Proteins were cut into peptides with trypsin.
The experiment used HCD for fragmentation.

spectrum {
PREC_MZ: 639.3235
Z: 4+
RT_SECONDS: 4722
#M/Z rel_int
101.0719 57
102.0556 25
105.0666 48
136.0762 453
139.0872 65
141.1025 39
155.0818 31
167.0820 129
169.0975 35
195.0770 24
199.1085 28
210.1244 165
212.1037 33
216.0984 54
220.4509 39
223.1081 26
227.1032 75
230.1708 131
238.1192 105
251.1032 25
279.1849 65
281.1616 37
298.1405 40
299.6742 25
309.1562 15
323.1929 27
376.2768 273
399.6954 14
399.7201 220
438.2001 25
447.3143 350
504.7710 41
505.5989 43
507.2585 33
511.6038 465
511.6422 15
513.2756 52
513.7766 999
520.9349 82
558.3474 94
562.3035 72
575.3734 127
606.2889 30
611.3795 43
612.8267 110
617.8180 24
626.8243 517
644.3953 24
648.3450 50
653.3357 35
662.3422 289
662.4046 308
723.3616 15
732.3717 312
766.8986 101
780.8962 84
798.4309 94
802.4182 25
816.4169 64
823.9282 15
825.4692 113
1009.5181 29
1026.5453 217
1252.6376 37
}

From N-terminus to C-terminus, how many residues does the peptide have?
A total of 19 residues.

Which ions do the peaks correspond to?
y1 +K[TMT6plex] = 376.2768; y2 +A = 447.3143; y3 +Q = 575.3734; y4 +S = 662.4046; y5 +Y = 825.4692; b5 = 798.4309; b5²⁺ = 399.7201; b7 +LD = 1026.5453; b7²⁺ = 513.7766; b8²⁺ +P = 562.3035; b9 +E = 1252.6376; b9²⁺ = 626.8243; b10²⁺ +A = 662.3422; y3-NH3 = 558.3474; y4-H2O = 644.3953; y4-NH3²⁺ = 323.1929; b7-NH3 = 1009.5181; b7-H2O²⁺ = 504.7710; b9-H2O²⁺ = 617.8180; b10-H2O²⁺ = 653.3357; b12-H3PO4²⁺ = 732.3717; b13-H3PO4²⁺ = 780.8962; b14-H3PO4²⁺ = 816.4169; internal-PA-CO = 141.1025; internal-PA = 169.0975; internal-EP-CO = 199.1085; internal-SQ = 216.0984; internal-YS-CO = 223.1081; internal-EP = 227.1032; internal-YS = 251.1032; internal-EPA = 298.1405; Imm-Q = 101.0719; Imm-E = 102.0556; Imm-Y = 136.0762; whole tag = 230.1708

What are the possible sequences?
1. [TMT6plex]-REPADLDPEAAS[Phospho]PAYSQAK[TMT6plex] [0.99]

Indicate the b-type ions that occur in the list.
b5, b7, b8, b9 and b10.

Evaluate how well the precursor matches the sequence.
Theoretical m/z 639.3202; mass error +5.1 ppm.

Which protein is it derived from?
Isoform 6 of Unconventional myosin-XVIIIa (Myo18a, Q9JMH9-6), residues 329 to 347.

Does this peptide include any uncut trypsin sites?
Count: 1. Location: after R1.